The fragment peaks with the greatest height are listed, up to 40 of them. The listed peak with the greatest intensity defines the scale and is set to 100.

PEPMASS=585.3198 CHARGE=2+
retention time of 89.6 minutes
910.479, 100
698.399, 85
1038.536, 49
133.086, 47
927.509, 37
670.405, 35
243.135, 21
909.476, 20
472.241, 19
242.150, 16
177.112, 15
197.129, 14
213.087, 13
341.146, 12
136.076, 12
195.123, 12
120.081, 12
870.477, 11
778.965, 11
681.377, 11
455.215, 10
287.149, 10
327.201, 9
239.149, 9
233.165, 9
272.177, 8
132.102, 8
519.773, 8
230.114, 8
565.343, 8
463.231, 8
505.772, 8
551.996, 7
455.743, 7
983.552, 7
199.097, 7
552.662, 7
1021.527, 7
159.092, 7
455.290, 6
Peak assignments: {"910.48": "b7", "698.40": "b5", "1038.54": "b8", "670.41": "a5", "243.14": "y2-NH3", "472.24": "y4", "242.15": "y2-H2O", "213.09": "internal PD", "341.15": "internal PDQ", "870.48": "y7", "681.38": "b5-NH3", "455.22": "y4-NH3", "272.18": "a2", "132.10": "y1", "519.77": "b8(2+)", "455.74": "b7(2+)", "983.55": "y8", "159.09": "W immonium"}
What it could be:
1. WLRELPDQI	99%
Modifications: none
Formula: C54H84N14O15
Share of listed intensity explained: 60%
Bond coverage: 5 of 8
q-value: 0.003
Protein's organism: Homo sapiens
Order not fixed by the main ion series: R3-L5, P6-D7

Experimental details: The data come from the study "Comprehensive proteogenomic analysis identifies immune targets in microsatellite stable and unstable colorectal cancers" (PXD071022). Material from Homo sapiens was analysed. Sample conditions: material: primary tumor tissue (colon); clinical group: colorectal adenocarcinoma; extract: HLA class I peptides (W6/32 immunoprecipitation). Enzyme field: none; sample not digested. Acquisition was done on Orbitrap Ascend.